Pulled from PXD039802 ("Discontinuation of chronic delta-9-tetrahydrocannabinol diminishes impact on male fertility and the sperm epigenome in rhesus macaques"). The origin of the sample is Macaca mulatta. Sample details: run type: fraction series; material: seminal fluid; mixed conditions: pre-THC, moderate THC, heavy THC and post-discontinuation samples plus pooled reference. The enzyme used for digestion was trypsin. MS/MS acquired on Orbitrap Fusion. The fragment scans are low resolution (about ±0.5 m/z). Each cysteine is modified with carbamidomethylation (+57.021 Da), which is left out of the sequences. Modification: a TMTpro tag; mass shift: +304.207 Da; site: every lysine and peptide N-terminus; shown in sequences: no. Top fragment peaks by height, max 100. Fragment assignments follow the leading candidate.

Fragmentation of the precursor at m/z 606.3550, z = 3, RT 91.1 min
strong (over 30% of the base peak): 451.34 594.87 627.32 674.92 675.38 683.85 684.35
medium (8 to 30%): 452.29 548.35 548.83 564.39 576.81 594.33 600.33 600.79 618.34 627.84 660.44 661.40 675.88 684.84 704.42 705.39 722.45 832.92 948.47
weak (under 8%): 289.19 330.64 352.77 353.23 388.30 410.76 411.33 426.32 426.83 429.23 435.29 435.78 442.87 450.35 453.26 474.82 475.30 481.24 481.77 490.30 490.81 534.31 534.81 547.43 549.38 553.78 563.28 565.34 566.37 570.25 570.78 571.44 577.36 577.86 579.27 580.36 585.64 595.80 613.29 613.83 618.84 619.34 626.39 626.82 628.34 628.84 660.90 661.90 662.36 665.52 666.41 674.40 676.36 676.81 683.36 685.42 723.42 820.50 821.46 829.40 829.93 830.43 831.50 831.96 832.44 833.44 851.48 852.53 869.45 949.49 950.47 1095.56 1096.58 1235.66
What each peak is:
mz,ion
451.34,y1 +K
683.36,y8²⁺
475.30,b5²⁺
684.35,b8²⁺ +FRN
548.83,y6²⁺ or b6²⁺
627.32,y7²⁺ or b7²⁺
704.42,b3-NH3 or y3-NH3
600.79,parent-H2O³⁺
Candidate peptides:
- M[Oxidation]LRNNFRNK: likely, 70%
- none of these: unlikely, 30%